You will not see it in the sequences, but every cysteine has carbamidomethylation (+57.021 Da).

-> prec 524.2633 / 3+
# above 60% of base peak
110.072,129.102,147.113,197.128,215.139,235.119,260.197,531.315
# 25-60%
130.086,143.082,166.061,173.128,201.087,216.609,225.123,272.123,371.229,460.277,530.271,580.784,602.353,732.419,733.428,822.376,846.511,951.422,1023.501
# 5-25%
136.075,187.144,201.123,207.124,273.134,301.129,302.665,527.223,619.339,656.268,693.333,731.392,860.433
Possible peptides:
1. ELAPHYEEAAAELK - 99%
Calculated monoisotopic mass: 1569.7675 Da
Matched intensity: 78%
Backbone bonds with an ion: 9 of 13
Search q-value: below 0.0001
Species: Echinococcus multilocularis
Measured neutral mass: 1569.768 Da
Stretches of unproven order: E1-P4, A11-E12
Marked peaks:
ion	m/z
Imm-H	110.07
y1-H2O	129.10
y1-NH3	130.09
Imm-Y	136.08
int. AA	143.08
y1	147.11
int. EA	201.09
int. PH-CO	207.12
a2	215.14
b2-H2O	225.12
int. PH	235.12
y2	260.20
int. EAA	272.12
int. HY-CO	273.13
int. HY	301.13
y3-H2O	371.23
y4	460.28
int. PHYE	527.22
b5-H2O	530.27
y5	531.32
y10 2+	580.78
y6	602.35
int. PHYEE	656.27
b6-H2O	693.33
y7	731.39
b7-H2O	822.38
y8	860.43
b8-H2O	951.42
y9	1023.50

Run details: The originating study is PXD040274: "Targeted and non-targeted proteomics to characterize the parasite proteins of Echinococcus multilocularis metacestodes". Sample: Echinococcus multilocularis. Recorded for this sample: material: metacestode vesicle tissue; method: nanoLC C18, Q Exactive, data-dependent label-free. The proteins were cleaved with trypsin. Method used for fragmentation: HCD.